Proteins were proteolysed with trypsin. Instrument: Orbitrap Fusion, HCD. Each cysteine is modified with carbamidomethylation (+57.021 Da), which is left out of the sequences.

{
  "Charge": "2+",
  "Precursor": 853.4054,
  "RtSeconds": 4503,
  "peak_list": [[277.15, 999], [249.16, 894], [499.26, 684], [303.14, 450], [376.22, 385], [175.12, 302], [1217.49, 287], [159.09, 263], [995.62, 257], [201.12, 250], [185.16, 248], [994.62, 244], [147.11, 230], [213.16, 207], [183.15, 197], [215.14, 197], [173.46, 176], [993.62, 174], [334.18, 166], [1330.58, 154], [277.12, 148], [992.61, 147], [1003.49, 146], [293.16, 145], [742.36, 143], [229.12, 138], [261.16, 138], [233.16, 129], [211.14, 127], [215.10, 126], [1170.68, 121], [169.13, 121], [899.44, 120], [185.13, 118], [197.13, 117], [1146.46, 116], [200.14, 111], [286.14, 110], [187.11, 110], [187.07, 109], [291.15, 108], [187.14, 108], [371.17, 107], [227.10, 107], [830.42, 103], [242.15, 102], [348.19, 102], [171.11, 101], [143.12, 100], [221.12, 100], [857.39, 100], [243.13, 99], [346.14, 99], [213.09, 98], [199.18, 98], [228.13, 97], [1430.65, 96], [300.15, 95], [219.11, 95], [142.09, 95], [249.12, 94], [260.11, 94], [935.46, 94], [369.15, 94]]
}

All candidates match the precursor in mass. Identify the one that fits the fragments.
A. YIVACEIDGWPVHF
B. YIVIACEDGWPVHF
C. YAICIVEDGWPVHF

B, namely YIVIACEDGWPVHF. Matches among the b and y ions: 7 for A, 9 for B and 5 for C.

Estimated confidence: secure, 99%
Peak labels: 277.15 [b2]; 249.16 [a2]; 499.26 [y4]; 303.14 [y2]; 376.22 [b3]; 1217.49 [y10]; 159.09 [imm. W]; 334.18 [int. PVH]; 1330.58 [y11]; 742.36 [y6]; 1146.46 [y9]; 857.39 [y7]